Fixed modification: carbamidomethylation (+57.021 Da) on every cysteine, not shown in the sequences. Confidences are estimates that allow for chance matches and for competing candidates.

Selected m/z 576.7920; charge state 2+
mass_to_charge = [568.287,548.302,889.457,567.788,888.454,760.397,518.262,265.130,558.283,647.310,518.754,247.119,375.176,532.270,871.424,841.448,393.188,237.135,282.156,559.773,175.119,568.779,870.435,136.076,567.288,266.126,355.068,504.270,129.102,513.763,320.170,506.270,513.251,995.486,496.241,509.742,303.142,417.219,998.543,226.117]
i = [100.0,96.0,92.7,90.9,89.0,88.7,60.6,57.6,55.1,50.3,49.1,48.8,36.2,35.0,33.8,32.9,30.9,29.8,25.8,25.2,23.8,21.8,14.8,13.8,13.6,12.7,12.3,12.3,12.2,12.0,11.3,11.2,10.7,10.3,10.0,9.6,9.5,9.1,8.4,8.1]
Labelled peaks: 175.119 = y(1); 237.135 = a(2); 247.119 = b(2)-H2O; 265.130 = b(2); 266.126 = int. HQ; 375.176 = b(3)-H2O; 393.188 = b(3); 417.219 = y(3); 506.270 = b(4); 518.262 = y(4); 567.788 = parent-H2O++; 568.287 = parent-H2O++ M+1; 647.310 = y(5); 760.397 = y(6); 870.435 = y(7)-H2O; 871.424 = y(7)-NH3; 888.454 = y(7); 889.457 = y(7) M+1
Peptide call: (fo)-VHQLETQNR
How sure: likely

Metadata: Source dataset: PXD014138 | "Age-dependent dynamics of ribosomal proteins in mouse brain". Derived from Mus musculus. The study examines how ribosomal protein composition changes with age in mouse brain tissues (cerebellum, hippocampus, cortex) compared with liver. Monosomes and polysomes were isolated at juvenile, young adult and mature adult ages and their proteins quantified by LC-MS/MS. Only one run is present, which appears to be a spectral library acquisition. Protease used: trypsin. The instrument in this experiment was Orbitrap Fusion.